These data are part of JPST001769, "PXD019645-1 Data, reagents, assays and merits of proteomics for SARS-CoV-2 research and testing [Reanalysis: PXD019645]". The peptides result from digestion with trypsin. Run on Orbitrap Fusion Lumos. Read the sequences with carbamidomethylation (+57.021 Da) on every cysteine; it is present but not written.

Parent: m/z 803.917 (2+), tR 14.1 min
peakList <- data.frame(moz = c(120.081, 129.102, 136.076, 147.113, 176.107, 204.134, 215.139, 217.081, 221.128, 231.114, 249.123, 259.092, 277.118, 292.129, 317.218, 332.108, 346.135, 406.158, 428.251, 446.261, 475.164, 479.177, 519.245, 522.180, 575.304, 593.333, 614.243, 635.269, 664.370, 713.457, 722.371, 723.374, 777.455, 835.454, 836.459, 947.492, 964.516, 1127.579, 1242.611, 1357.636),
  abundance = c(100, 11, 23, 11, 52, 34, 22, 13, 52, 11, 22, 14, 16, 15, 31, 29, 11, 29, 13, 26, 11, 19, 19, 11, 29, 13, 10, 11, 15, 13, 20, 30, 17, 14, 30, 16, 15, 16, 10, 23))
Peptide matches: {"ELTDEEILASVM[Oxidation]IK": "90%"}
Elemental formula: C69H119N15O26S; Cleavages seen: 4 of 13; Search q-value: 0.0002; Precursor neutral mass: 1605.819 Da
Fragment assignments: 215.139 a2+, 777.455 y7+, 664.370 y6+, 593.333 y5+, 713.457 y7-CH4SO+, 147.113 y1+, 129.102 y1-H2O+